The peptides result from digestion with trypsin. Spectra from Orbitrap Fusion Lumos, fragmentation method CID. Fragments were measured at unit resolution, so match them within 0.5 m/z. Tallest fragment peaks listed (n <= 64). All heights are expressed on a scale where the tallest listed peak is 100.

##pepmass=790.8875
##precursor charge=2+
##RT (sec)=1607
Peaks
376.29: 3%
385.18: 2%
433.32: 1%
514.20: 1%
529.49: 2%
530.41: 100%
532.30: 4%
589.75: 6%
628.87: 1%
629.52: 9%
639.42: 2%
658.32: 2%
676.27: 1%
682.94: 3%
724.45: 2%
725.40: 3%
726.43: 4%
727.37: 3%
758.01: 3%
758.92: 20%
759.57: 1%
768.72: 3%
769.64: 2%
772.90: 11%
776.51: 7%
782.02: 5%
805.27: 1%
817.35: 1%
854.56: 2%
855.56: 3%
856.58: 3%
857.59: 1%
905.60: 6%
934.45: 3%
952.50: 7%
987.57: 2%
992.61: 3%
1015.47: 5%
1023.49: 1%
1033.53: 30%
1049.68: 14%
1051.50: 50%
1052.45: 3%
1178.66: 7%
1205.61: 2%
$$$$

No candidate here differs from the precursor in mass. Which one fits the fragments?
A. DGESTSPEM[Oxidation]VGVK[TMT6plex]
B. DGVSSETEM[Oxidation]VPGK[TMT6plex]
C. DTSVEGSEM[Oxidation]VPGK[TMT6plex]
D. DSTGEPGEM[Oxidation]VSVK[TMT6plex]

Select C (DTSVEGSEM[Oxidation]VPGK[TMT6plex]). Matched b and y ions: 4 for A, 11 for B, 18 for C and 4 for D.

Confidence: very high
Peak identities: 376.29 -> y1, 385.18 -> b4-18, 433.32 -> y2, 530.41 -> y3, 532.30 -> b5, 629.52 -> y4, 639.42 -> y10^2, 658.32 -> b7-18, 682.94 -> y11^2, 776.51 -> y5, 782.02 -> parent-18^2, 905.60 -> y6, 934.45 -> b9-18, 952.50 -> b9, 992.61 -> y7, 1033.53 -> b10-18, 1049.68 -> y8, 1051.50 -> b10, 1052.45 -> b10 M+1, 1178.66 -> y9, 1205.61 -> b12